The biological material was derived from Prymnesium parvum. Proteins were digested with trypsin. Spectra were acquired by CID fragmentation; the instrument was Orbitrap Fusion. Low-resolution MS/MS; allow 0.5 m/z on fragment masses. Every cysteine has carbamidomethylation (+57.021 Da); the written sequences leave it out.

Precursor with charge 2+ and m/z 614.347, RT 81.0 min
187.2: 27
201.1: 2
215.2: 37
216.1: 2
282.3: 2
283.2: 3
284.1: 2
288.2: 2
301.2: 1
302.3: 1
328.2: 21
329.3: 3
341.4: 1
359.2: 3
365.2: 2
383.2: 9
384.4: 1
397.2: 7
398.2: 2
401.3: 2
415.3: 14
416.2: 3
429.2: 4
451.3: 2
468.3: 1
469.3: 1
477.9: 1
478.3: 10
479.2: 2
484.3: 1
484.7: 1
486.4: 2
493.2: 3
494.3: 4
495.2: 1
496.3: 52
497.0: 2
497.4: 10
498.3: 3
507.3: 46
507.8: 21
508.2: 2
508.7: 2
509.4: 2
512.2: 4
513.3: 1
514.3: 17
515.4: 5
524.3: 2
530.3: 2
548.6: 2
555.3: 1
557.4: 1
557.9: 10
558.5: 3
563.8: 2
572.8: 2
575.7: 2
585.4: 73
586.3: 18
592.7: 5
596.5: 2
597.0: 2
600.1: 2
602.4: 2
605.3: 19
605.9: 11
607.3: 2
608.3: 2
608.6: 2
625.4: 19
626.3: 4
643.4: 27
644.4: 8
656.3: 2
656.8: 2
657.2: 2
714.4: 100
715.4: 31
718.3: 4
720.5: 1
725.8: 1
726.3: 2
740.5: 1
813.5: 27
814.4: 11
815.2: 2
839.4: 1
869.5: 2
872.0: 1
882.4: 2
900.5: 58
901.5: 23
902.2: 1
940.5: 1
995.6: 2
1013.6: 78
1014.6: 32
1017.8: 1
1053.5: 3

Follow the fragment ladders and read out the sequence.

With m/z 614.347 and charge 2+, the precursor has a neutral mass of 1226.679 Da.

The y ions, taken from the C-terminus, build up from water plus a proton (19.018):
y2 288.2: +269.2 = a gap that could be L/I + R
y3 359.2: +71.0 = A
y5 585.4: +226.2 = a gap that could be E + P, or L/I + L/I
y6 714.4: +129.0 = E
y7 813.5: +99.1 = V
y8 900.5: +87.0 = S
y9 1013.6: +113.1 = L/I
From the last y ion to the intact peptide (MH+): 214.1 = a gap that could be D + V, or L/I + T

b series, read from the N-terminus, starting from a proton (1.007):
b2 215.2: +214.2 = a gap that could be D + V, or L/I + T
b3 328.2: +113.0 = L/I
b4 415.3: +87.1 = S
b5 514.3: +99.0 = V
b6 643.4: +129.1 = E
b8 869.5: +226.1 = a gap that could be E + P, or L/I + L/I
b10 1053.5: +184.0 = a gap that could be A + L/I, or P + S
The gap from the last b ion to the whole peptide (MH+, less water) is 156.2, which corresponds to R

From b 1053.5, y 288.2 and the neutral mass: 113.0 = L/I

What the steps support is [214.2]LSVE[226.1]ALR; they leave the rest open. Mass does not tell L from I, so L stands for either.

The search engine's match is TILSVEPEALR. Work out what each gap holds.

214.2 Da is TI, whose residues add up to 214.132.
226.1 Da is PE, whose residues add up to 226.095.
The peptide's calculated mass is 1226.687 Da.

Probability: 0.99
Peak assignments: y6 = 714.4; y9 = 1013.6; y5 = 585.4; y8 = 900.5; b5-H2O = 496.3; y9^2 = 507.3; b2 = 215.2; y9+i = 1014.6; y6+i = 715.4; y7 = 813.5; b6 = 643.4; a2 = 187.2; y8+i = 901.5; b3 = 328.2; b6-H2O = 625.4; prec-H2O^2 = 605.3; y5+i = 586.3; b5 = 514.3; b4 = 415.3; y7+i = 814.4; b6+i = 644.4; b4-H2O = 397.2; b5+i = 515.4; b6-H2O+i = 626.3; b10 = 1053.5; y3 = 359.2; b4+i = 416.2; b8 = 869.5; a5 = 486.4; y2 = 288.2; b4-H2O+i = 398.2